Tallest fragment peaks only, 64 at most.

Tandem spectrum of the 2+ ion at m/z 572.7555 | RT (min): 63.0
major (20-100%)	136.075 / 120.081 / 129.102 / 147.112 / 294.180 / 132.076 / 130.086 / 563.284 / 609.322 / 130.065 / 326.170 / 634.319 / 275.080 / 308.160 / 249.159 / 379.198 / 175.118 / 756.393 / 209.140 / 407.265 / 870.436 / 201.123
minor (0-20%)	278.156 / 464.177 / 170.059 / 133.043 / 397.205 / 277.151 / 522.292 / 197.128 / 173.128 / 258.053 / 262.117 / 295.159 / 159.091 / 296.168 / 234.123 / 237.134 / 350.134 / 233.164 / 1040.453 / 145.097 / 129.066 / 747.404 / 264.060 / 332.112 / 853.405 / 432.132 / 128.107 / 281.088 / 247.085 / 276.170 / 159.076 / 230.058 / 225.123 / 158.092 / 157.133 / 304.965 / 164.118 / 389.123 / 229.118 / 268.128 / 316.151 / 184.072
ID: NC[+57.0215]NFSDIFK
Conf.: confident, 99%
Close rivals: none found
Modifications: carbamidomethylation on C2
Mass error: -4.8 ppm
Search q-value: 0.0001
Protein's organism: Mus musculus
Measured neutral mass: 1143.496 Da
Stretches of unproven order: N1-C2
Peak labels: imm F at 120.081; y1-H2O at 129.102; y1-NH3 at 130.086; imm C(cam) at 133.043; y1 at 147.112; a2 at 247.085; b2-NH3 at 258.053; b2 at 275.080; y2-H2O at 276.170; y2-NH3 at 277.151; y2 at 294.180; SDI internal at 316.151; FSD internal at 350.134; b3 at 389.123; y3 at 407.265; NFSD internal at 464.177; y4 at 522.292; y5 at 609.322; y6 at 756.393; y7-NH3 at 853.405; y7 at 870.436

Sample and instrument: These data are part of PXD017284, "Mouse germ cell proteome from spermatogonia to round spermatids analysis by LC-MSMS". The sample originates from Mus musculus. Experimental condition: material: male germ cells; fraction: fraction 3. Proteins were proteolysed with trypsin. Spectra from Q Exactive HF, fragmentation method HCD.